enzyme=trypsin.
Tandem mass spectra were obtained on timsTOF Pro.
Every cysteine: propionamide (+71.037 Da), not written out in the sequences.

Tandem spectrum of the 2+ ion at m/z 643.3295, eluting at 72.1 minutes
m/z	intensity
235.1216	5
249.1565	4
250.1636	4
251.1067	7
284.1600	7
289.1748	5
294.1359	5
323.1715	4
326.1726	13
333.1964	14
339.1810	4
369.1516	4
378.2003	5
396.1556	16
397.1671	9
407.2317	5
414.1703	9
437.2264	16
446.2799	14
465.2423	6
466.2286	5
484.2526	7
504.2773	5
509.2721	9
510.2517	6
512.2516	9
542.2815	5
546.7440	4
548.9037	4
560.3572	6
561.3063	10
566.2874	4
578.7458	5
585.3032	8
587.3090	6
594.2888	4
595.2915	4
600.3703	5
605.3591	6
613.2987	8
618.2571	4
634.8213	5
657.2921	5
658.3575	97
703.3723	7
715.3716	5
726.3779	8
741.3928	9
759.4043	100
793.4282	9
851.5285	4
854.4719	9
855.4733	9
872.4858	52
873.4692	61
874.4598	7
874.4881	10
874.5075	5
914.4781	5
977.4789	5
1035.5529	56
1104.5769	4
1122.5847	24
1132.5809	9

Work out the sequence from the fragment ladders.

Precursor: m/z 643.3295; charge: 2+; neutral mass: 1284.644 Da.

y series, read from the C-terminus, starting from water plus a proton (19.018):
y2 333.1964: +314.1786 = possibly K + W
y3 446.2799: +113.0835 = L/I
y4 561.3063: +115.0264 = D
y5 658.3575: +97.0512 = P
y6 759.4043: +101.0468 = T
y7 872.4858: +113.0815 = L/I
y8 1035.5529: +163.0671 = Y
y9 1122.5847: +87.0318 = S
From the end of the y ladder to the whole peptide (MH+): 163.07 = Y

b ions read from the N-terminal end; the starting point is a proton (1.007):
b2 251.1067: +250.0994 = possibly S + Y
b3 414.1703: +163.0636 = Y

Together the steps give YSYLTPDL[314.1786], with each open stretch written as its mass. Any L could be I.

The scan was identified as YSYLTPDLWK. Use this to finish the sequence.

WK accounts for the 314.1786 gap (calc. 314.174).
Calculated mass 1284.639 Da; observed 1284.644 Da.

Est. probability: 99%
Identified fragments: 333.20 [y2], 446.28 [y3], 561.31 [y4], 658.36 [y5], 759.40 [y6], 872.49 [y7], 1035.55 [y8], 1122.58 [y9], 251.11 [b2], 414.17 [b3], 741.39 [y6-H2O], 854.47 [y7-H2O], 855.47 [y7-NH3], 509.27 [y8-H2O 2+], 1104.58 [y9-H2O], 396.16 [b3-H2O], 634.82 [precursor-NH3 2+], 326.17 [PDL internal], 512.25 [PDLW internal]